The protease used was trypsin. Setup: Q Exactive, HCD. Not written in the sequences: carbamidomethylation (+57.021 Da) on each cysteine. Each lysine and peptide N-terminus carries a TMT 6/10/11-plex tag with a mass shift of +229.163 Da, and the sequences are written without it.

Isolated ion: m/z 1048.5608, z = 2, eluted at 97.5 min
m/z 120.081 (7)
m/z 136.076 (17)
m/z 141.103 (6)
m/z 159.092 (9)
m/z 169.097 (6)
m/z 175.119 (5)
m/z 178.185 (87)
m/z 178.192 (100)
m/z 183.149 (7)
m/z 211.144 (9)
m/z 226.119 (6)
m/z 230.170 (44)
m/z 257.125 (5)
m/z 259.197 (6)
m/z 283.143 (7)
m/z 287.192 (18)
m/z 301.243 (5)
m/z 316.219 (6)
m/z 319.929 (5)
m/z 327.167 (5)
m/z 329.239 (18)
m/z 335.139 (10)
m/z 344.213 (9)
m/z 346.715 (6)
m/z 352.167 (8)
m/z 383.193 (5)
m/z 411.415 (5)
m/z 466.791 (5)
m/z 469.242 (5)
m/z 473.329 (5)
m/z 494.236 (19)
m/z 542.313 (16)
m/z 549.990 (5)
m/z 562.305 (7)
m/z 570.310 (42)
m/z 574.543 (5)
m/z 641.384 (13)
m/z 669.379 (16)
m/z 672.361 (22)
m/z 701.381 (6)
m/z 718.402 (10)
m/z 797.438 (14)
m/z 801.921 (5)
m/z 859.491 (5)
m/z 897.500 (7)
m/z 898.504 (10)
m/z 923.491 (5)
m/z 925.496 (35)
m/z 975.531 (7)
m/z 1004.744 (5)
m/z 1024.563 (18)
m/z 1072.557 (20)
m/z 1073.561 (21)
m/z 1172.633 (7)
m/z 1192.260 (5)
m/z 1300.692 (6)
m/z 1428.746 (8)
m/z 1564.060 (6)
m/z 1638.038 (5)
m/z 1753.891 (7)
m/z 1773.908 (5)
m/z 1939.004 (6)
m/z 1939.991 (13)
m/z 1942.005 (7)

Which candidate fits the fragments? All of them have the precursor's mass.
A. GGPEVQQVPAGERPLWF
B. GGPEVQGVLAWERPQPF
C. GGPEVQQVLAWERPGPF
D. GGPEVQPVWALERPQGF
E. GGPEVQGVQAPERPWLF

Best fit: A
Counting the matched b and y ions gives 11 for A, 5 for B, 8 for C, 5 for D and 7 for E.

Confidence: near certain, 99%
Matched peaks: 120.081 (imm. F), 159.092 (imm. W), 226.119 (internal PAG), 230.170 (whole tag), 259.197 (a1), 287.192 (b1), 316.219 (a2), 344.213 (b2), 352.167 (y2), 383.193 (internal GPEV), 542.313 (a4), 562.305 (y4), 570.310 (b4), 641.384 (a5), 669.379 (b5), 701.381 (y5-NH3), 718.402 (y5), 797.438 (b6), 897.500 (a7), 925.496 (b7), 1024.563 (b8), 1072.557 (y9), 1073.561 (y9 iso1)